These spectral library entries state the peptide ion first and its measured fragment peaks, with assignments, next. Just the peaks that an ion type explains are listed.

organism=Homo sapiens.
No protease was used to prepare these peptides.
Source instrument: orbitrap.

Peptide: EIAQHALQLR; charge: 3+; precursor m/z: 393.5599
84.045 19 immonium E-H2O
86.097 75 immonium L/I
101.072 3 immonium Q
102.056 9 a1
110.072 20 immonium H
112.087 3 immonium R-NH3
175.119 10 y1
181.109 1 int(HA-CO)
200.103 8 int(AQ)
209.104 6 int(HA)
215.139 18 a2
225.123 4 b2-H2O
243.134 5 b2
270.191 1 y2-H2O
288.204 9 y2
296.160 2 b3-H2O
337.162 9 int(AQH)
360.709 1 y6-NH3 2+
399.233 4 y3-NH3
408.197 4 int(AQHA)
416.265 14 y3
433.251 1 y7 2+
529.349 27 y4
561.277 5 b5-H2O
600.384 55 y5
632.317 3 b6-H2O
737.443 100 y6
745.395 2 b7-H2O
919.512 6 y8-NH3
936.538 37 y8
Certainty: very high, 99%

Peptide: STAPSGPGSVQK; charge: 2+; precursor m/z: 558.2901
129.103 2 y1-H2O
141.102 2 int(AP-CO)
147.113 3 y1
157.097 3 int(PS-CO)
161.092 3 a2
169.097 2 int(AP)
171.077 23 b2-H2O
185.092 5 int(PS)
189.088 5 b2
242.115 17 b3-H2O
258.145 1 y2-NH3
275.172 2 y2
483.217 1 b6-H2O
518.295 1 y5
615.345 9 y6
672.369 16 y7
741.385 1 y8-H2O
759.399 20 y8
838.441 5 y9-H2O
856.452 100 y9
927.492 18 y10
Certainty: very high, 99%